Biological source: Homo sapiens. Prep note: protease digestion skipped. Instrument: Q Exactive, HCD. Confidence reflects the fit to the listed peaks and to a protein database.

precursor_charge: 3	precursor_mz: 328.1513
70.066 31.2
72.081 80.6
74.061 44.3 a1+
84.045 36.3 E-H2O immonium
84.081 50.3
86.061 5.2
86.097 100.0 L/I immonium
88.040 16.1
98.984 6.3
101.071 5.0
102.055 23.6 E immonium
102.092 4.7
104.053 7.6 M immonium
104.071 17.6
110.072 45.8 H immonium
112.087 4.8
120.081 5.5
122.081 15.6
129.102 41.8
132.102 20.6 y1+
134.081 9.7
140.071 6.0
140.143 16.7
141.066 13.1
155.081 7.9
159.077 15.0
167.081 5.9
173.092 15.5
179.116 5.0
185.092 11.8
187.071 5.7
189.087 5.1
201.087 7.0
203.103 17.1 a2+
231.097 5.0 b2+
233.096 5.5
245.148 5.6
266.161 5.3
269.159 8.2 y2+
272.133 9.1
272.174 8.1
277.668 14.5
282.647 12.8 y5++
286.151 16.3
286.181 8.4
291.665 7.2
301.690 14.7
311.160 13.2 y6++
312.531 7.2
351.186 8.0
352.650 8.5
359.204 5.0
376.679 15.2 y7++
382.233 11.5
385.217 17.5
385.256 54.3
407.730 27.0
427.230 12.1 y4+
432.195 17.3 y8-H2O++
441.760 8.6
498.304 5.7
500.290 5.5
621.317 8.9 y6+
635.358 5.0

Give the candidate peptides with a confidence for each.
TEMGHGTHL (secure, 99%)

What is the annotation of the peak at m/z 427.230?
The peak at m/z 427.230 belongs to y4+, i.e. the last 4 residues (GTHL), charge 1+.

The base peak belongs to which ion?
m/z 86.097 represents L/I immonium, namely the immonium ion of leucine or isoleucine.